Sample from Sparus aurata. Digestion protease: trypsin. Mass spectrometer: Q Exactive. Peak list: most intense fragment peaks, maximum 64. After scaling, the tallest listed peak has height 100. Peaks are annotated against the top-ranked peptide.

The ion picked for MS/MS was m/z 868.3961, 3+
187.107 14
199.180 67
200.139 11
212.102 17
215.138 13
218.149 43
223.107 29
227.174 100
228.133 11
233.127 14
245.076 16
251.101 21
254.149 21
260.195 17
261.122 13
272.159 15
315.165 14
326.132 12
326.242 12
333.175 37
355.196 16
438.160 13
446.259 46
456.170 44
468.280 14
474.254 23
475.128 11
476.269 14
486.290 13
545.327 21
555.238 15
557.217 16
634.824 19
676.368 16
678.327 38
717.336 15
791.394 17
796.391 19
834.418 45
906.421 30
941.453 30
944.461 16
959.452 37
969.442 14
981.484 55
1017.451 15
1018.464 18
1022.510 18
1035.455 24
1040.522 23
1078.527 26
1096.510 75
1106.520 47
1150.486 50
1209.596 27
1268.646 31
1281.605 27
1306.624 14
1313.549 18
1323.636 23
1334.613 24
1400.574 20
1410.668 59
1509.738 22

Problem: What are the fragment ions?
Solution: y2-H2O 200.139, y2 218.149, b3-H2O 254.149, b3 272.159, y3-H2O 315.165, y3 333.175, y4 446.259, PDGAD internal 456.170, b5-H2O 468.280, DEDD internal 475.128, b5 486.290, y5 545.327, PDGADV internal 555.238, y6 676.368, y7 791.394, y8 906.421, b10 941.453, y9-H2O 1017.451, y9-H2O isotope 1018.464, b11-H2O 1022.510, y9 1035.455, b11 1040.522, y10 1150.486, y11 1313.549, y12 1400.574

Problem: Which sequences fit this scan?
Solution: LGTITPDGADVYSYDEDDMVLDAK (very high)

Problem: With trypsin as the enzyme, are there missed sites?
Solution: None were missed.

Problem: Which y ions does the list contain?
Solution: y2, y3, y4, y5, y6, y7, y8, y9, y10, y11 and y12.

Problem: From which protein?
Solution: Ubiquitin carboxyl-terminal hydrolase (USP5, A0A671YFJ7), residues 245 to 268.

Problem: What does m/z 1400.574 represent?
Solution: The peak at m/z 1400.574 comes from y12, that is, the last 12 residues (SYDEDDMVLDAK), charge 1+.